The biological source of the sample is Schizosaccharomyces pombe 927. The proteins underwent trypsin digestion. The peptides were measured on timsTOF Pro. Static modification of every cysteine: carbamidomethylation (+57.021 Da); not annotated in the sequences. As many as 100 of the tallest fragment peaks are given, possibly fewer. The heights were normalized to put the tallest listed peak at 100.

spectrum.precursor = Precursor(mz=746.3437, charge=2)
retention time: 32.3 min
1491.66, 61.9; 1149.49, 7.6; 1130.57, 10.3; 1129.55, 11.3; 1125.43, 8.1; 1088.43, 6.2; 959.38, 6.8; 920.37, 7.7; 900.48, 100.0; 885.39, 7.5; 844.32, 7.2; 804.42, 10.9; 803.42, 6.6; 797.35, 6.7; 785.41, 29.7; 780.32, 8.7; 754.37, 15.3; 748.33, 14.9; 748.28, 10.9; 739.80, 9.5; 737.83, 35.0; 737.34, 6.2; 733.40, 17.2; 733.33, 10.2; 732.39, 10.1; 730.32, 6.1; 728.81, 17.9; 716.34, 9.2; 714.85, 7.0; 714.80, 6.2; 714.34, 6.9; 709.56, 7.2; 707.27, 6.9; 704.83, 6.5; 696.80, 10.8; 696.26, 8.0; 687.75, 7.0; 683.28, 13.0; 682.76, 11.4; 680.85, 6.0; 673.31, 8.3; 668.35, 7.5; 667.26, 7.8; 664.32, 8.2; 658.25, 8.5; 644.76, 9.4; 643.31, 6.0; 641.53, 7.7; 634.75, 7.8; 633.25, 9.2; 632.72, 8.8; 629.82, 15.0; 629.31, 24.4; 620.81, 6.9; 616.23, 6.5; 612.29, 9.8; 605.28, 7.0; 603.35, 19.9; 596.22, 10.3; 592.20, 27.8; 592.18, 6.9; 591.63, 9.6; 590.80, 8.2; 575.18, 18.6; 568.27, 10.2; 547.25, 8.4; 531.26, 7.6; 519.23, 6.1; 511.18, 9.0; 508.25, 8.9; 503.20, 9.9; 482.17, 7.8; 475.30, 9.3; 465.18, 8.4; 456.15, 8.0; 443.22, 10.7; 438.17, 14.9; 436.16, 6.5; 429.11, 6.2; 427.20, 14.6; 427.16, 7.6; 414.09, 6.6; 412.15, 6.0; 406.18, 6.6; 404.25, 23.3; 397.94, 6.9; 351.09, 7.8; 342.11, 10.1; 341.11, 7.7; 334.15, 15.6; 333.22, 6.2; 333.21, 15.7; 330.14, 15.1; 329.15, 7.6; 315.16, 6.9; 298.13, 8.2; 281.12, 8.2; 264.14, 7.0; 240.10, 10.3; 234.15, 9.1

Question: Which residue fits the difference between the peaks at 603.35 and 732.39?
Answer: Here the gap is 129.04, a match for glutamate (E) with its residue mass of 129.04.

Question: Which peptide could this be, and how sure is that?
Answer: M(ox)SQNDPAEQAAVSK
Probability: 99%

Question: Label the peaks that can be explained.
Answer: y2 at 234.15 | int. AEQ at 329.15 | int. SQN at 330.14 | y3 at 333.21 | y4 at 404.25 | y10^2 at 508.25 | int. PAEQAA at 568.27 | b5-17 at 575.18 | b5 at 592.20 | y6 at 603.35 | y12-17^2 at 620.81 | y12^2 at 629.31 | p-64^2 at 714.34 | p-64^2 iso1 at 714.85 | y7 at 732.39 | p-18^2 at 737.34 | p-17^2 at 737.83 | y8-18 at 785.41 | y8 at 803.42 | y9 at 900.48 | b10 at 1088.43 | y11 at 1129.55

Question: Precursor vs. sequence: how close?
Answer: Theory gives m/z 746.3408; the error is then +3.8 ppm.

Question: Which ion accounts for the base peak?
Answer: The peak at m/z 900.48 comes from y9, that is, the last 9 residues (PAEQAAVSK), charge 1+.

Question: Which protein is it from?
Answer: Uncharacterized protein C18G6.01c (SPAC18G6.01c, Q10102), residues 164 to 177.